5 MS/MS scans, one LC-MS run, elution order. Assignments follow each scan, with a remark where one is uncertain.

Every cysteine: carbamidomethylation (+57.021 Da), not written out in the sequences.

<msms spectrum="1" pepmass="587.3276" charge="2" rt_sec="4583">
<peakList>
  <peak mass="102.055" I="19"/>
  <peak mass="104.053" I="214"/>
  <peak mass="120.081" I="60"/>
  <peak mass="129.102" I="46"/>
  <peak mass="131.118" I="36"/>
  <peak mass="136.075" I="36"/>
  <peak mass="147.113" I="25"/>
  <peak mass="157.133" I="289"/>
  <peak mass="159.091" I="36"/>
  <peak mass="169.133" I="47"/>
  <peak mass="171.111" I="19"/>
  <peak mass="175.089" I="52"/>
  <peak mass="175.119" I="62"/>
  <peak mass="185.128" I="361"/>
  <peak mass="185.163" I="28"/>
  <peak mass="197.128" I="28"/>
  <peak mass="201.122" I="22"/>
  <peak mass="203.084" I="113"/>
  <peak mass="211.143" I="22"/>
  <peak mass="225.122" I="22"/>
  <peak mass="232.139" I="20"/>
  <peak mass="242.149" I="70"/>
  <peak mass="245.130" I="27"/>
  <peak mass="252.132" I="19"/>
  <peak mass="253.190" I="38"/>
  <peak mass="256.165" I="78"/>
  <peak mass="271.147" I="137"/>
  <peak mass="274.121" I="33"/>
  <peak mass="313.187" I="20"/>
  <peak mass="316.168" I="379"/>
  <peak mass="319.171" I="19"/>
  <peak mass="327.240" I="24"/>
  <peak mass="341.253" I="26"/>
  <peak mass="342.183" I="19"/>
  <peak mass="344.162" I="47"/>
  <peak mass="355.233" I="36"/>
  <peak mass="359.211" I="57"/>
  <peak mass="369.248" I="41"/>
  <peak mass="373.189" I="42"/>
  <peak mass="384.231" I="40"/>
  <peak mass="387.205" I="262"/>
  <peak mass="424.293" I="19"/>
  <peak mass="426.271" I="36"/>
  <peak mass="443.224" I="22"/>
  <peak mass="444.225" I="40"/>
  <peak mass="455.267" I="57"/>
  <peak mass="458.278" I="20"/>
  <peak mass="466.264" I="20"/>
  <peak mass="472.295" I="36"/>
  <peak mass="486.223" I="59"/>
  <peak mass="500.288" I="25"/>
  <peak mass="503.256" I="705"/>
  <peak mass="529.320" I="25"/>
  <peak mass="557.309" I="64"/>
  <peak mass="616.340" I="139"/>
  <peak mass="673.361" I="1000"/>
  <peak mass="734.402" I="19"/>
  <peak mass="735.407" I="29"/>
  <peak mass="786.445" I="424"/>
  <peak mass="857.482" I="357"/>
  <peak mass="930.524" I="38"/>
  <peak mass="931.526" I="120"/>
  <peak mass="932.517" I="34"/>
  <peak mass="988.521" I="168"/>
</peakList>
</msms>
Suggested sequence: ALMALGLPSSGR isolated at M+1
Est. probability: 0.99
Modifications: none
Precursor neutral mass: 1172.641 Da (M+1 peak)
Residues whose order the peaks leave open: A1-L2, P8-S9
Peak identities:
  175.119 y1+
  232.139 y2+
  319.171 y3+
  503.256 y5+
  616.340 y6+
  673.361 y7+
  786.445 y8+
  857.482 y9+
  988.521 y10+
  185.128 b2+
  316.168 b3+
  387.205 b4+
  500.288 b5+
  557.309 b6+
  157.133 a2+
  359.211 a4+
  472.295 a5+
  171.111 int. LG
  175.089 int. MA-CO
  203.084 int. MA
  211.143 int. LP
  242.149 int. ALG
  245.130 int. LM
  355.233 int. ALGL
  373.189 int. MALG
  104.053 imm. M

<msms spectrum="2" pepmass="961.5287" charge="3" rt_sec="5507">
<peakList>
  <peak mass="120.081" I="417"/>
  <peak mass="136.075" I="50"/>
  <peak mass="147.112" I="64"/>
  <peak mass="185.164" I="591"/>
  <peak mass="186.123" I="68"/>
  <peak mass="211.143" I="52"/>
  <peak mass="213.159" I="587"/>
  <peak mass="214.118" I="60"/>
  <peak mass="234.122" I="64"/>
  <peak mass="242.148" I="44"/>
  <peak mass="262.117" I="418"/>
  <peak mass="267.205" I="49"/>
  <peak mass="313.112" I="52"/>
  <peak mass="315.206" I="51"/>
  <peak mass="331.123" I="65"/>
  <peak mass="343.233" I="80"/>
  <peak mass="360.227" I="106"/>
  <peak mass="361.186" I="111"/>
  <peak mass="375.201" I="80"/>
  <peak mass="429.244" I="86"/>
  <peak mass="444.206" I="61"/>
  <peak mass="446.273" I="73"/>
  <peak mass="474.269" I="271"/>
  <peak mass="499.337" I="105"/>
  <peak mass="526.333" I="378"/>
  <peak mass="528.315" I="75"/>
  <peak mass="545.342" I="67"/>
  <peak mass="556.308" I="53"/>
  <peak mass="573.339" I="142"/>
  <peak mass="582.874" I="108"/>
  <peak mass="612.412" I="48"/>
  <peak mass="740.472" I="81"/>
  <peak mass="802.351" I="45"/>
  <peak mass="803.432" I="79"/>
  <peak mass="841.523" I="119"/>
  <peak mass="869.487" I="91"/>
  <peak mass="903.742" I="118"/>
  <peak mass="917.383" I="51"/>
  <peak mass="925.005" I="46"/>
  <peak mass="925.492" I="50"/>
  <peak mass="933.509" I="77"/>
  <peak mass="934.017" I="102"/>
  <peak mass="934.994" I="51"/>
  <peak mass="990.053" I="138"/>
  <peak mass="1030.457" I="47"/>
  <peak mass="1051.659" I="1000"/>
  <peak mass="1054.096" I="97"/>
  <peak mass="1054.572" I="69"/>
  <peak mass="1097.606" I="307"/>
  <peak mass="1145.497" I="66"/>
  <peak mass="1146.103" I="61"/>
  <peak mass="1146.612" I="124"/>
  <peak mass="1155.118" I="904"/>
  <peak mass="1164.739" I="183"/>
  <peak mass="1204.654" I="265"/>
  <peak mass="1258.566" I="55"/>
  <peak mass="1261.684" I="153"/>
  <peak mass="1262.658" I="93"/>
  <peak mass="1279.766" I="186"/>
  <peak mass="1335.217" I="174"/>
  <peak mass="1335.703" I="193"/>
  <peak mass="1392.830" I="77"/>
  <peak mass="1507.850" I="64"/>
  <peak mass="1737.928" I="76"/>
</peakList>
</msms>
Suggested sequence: VLFNVN(deam)SQLQTEDIDIPLTQIRPVK isolated at M+1
Est. probability: 0.90
Modifications: deamidation on N6
Source protein: F-ATPase gamma subunit (Mp_5g19870, A0AAF6BK76)
Organism: Marchantia polymorpha
Precursor neutral mass: 2881.564 Da (M+1 peak)
Residues whose order the peaks leave open: V1-L2, T11-I14, P17-L18, P23-V24
Peak identities:
  147.112 y1+
  343.233 y3+
  499.337 y4+
  612.412 y5+
  740.472 y6+
  841.523 y7+
  1051.659 y9+
  526.333 y9++
  1164.739 y10+
  582.874 y10++
  1279.766 y11+
  869.487 y15++
  933.509 y16++
  990.053 y17++
  1054.096 y18++
  1097.606 y19++
  1155.118 y20++
  1204.654 y21++
  1261.684 y22++
  1335.217 y23++
  213.159 b2+
  360.227 b3+
  474.269 b4+
  573.339 b5+
  925.005 y16-NH3++
  1146.103 y20-H2O++
  1146.612 y20-NH3++
  556.308 b5-NH3+
  185.164 a2+
  446.273 a4+
  545.342 a5+
  186.123 int. NV-CO
  211.143 int. IP
  214.118 int. NV
  234.122 int. FN-CO
  242.148 int. QL
  262.117 int. FN
  313.112 int. N(deam)SQ-H2O
  331.123 int. N(deam)SQ
  361.186 int. FNV
  375.201 int. LFN
  444.206 int. N(deam)SQL
  120.081 imm. F
  934.017 y16++ M+1

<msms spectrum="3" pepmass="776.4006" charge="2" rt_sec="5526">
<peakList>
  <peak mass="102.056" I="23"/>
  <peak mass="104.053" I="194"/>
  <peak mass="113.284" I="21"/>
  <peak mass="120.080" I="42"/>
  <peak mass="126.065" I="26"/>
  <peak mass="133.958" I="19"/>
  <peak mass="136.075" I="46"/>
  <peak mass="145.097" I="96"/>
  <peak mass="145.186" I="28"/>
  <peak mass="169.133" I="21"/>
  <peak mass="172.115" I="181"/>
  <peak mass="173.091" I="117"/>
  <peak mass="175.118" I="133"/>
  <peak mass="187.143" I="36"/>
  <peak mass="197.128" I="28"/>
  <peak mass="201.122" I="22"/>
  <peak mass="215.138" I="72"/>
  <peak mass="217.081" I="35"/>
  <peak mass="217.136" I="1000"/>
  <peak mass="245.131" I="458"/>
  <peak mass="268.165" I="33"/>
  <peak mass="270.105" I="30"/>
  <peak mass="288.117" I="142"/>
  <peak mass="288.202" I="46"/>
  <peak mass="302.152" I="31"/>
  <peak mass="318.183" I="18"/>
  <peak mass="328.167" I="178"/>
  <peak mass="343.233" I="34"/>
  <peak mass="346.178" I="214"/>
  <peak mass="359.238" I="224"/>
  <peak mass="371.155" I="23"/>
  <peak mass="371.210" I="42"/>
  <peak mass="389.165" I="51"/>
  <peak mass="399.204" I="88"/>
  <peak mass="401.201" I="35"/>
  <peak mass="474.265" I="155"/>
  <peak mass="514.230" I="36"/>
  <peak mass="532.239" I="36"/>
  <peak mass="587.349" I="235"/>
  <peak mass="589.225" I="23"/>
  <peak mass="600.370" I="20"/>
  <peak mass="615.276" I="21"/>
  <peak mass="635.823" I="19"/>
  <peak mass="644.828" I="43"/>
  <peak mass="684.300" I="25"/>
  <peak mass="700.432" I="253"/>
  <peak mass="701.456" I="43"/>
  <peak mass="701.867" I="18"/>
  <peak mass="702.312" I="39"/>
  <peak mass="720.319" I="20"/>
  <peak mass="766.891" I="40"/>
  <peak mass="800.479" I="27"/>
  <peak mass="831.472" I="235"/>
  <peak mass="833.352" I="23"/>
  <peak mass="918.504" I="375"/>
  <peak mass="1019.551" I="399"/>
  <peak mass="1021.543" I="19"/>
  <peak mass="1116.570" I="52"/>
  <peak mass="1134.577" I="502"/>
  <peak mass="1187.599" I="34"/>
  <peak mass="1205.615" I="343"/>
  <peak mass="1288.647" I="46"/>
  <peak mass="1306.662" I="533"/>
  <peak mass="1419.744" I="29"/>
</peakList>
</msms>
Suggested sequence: MLTADTSMILDALR isolated at M+1
Est. probability: 0.99
Modifications: none
Source protein: HTH La-type RNA-binding domain-containing protein (AXG93_3932s1120, A0A176VHF9)
Organism: Marchantia polymorpha
Precursor neutral mass: 1550.787 Da (M+1 peak)
Residues whose order the peaks leave open: none
Peak identities:
  175.118 y1+
  288.202 y2+
  359.238 y3+
  474.265 y4+
  587.349 y5+
  700.432 y6+
  831.472 y7+
  918.504 y8+
  1019.551 y9+
  1134.577 y10+
  1205.615 y11+
  1306.662 y12+
  1419.744 y13+
  245.131 b2+
  346.178 b3+
  532.239 b5+
  720.319 b7+
  1116.570 y10-H2O+
  1187.599 y11-H2O+
  1288.647 y12-H2O+
  644.828 y12-H2O++
  701.867 y13-NH3++
  328.167 b3-H2O+
  399.204 b4-H2O+
  514.230 b5-H2O+
  615.276 b6-H2O+
  702.312 b7-H2O+
  833.352 b8-H2O+
  217.136 a2+
  318.183 a3+
  766.891 precursor-H2O++
  145.097 int. TA-CO
  173.091 int. TA
  187.143 int. LT-CO
  197.128 int. LT-H2O
  215.138 int. LT
  217.081 int. DT
  270.105 int. TAD-H2O
  288.117 int. TAD
  389.165 int. TADT
  401.201 int. LTAD
  104.053 imm. M

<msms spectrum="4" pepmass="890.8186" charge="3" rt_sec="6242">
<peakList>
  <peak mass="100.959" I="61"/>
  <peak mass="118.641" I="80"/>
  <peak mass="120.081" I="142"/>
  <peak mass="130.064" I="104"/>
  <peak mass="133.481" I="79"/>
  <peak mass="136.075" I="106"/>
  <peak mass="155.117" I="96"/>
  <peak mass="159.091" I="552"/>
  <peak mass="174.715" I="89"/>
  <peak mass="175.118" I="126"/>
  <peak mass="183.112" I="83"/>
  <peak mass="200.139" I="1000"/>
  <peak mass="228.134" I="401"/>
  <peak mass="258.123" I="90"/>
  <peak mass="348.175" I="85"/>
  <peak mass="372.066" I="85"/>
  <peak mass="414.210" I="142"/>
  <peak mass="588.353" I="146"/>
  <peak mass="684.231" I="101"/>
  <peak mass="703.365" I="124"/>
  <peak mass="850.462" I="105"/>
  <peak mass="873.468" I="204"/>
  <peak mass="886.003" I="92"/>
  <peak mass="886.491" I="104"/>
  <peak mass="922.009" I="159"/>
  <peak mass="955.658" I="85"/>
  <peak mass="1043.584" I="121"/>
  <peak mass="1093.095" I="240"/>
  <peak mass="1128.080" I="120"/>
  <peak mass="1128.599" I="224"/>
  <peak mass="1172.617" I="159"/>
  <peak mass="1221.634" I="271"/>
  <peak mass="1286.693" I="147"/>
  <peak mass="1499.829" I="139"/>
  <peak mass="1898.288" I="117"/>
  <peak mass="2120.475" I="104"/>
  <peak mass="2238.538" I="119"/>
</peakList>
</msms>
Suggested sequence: NIWAN(deam)DLAASLTLLEGLVADLGKDR isolated at M+1
Est. probability: 0.80
Other contenders: NIWANDLAASLTLLEGLVADLGKDR isolated at M+2 (0.10)
Precursor neutral mass: 2669.434 Da (M+1 peak)
Peak identities (first sequence):
  175.118 y1+
  588.353 y5+
  703.365 y6+
  873.468 y8+
  1043.584 y10+
  1172.617 y11+
  1499.829 y14+
  850.462 y16++
  886.003 y17++
  1093.095 y21++
  1128.599 y22++
  1221.634 y23++
  228.134 b2+
  414.210 b3+
  200.139 a2+
  258.123 int. WA
  159.091 imm. W

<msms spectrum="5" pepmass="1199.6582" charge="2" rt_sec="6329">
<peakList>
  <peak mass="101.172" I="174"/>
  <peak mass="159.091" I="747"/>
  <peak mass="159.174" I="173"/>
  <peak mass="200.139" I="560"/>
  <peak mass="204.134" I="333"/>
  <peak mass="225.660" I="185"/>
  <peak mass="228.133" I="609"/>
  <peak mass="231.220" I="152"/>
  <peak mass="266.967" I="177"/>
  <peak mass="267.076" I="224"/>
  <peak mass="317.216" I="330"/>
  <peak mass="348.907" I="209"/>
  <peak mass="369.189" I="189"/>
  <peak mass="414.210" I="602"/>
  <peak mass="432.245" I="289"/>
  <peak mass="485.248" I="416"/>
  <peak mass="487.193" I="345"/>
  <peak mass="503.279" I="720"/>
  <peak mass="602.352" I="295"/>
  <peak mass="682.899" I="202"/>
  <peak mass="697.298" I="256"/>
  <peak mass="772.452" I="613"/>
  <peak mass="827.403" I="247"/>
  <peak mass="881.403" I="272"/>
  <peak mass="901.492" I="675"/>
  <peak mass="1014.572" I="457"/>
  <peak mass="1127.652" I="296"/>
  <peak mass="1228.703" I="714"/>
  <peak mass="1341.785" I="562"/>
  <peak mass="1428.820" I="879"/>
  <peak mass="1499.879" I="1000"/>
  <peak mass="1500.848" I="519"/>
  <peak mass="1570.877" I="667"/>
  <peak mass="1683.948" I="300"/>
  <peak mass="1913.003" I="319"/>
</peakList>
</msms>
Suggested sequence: NIWANDLAASLTLLEGLVADLGK isolated at M+1
Est. probability: 0.99
Modifications: none
Precursor neutral mass: 2397.302 Da (M+1 peak)
Residues whose order the peaks leave open: N1-I2, N5-D6, G16-L17, G22-K23
Peak identities:
  204.134 y2+
  317.216 y3+
  432.245 y4+
  503.279 y5+
  602.352 y6+
  772.452 y8+
  901.492 y9+
  1014.572 y10+
  1127.652 y11+
  1228.703 y12+
  1341.785 y13+
  1428.820 y14+
  1499.879 y15+
  1570.877 y16+
  1683.948 y17+
  228.133 b2+
  414.210 b3+
  485.248 b4+
  827.403 b7+
  697.298 b6-NH3+
  881.403 b8-NH3+
  200.139 a2+
  487.193 int. WAND
  159.091 imm. W

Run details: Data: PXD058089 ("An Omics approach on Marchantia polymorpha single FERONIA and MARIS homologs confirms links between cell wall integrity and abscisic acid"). The sample analysed here came from Marchantia polymorpha. Recorded for this sample: run type: fraction series; material: thallus with rhizoids; pooled conditions: Tak-1, Tak-2, Mpfer-1, Mpmri-1; extract: strong cation exchange fractionation; fraction: SCX fraction 8. The peptides come from proteins digested with trypsin. Peptides were fragmented with HCD and the spectra were recorded on Q Exactive Plus.